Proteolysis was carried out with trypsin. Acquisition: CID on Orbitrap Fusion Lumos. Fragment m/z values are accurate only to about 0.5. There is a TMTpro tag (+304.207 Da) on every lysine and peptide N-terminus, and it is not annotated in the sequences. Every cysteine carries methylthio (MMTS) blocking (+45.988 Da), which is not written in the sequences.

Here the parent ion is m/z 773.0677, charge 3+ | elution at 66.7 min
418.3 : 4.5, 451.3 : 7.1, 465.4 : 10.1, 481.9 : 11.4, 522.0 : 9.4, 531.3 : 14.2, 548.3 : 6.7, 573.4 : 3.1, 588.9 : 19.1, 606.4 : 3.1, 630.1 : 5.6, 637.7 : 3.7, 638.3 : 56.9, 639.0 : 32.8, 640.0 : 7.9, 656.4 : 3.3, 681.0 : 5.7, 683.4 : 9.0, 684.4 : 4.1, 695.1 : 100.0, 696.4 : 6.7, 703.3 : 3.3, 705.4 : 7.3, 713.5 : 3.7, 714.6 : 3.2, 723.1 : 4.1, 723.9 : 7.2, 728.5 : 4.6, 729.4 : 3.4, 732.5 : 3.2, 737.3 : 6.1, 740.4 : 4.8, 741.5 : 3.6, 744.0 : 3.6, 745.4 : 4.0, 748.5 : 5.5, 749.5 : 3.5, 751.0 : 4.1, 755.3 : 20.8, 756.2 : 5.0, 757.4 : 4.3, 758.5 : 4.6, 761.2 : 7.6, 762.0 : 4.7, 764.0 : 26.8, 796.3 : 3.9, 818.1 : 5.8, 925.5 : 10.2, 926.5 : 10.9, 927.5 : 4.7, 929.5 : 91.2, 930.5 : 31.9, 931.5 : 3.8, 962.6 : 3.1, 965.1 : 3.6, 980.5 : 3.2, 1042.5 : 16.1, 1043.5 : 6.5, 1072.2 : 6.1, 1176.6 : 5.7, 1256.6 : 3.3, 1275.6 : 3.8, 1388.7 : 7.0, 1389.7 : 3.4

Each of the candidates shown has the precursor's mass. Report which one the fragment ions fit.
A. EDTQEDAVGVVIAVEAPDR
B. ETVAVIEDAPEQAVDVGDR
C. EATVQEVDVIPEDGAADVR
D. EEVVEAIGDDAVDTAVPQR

Candidate C. Matched ions (b and y): 1 for A, 2 for B, 13 for C and 2 for D.

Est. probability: 99%
Explained peaks: 465.4 -> y(9)^2+; 481.9 -> b(6)^2+; 522.0 -> y(10)^2+; 531.3 -> y(5); 588.9 -> b(8)^2+; 606.4 -> b(3); 638.3 -> b(9)^2+; 695.1 -> b(10)^2+; 703.3 -> y(7); 705.4 -> b(4); 929.5 -> y(9) or b(15)^2+; 962.6 -> b(6); 965.1 -> b(16)^2+; 1042.5 -> y(10); 1043.5 -> y(10) iso1; 1072.2 -> b(18)^2+; 1176.6 -> b(8); 1256.6 -> y(12); 1275.6 -> b(9); 1388.7 -> b(10); 1389.7 -> b(10) iso1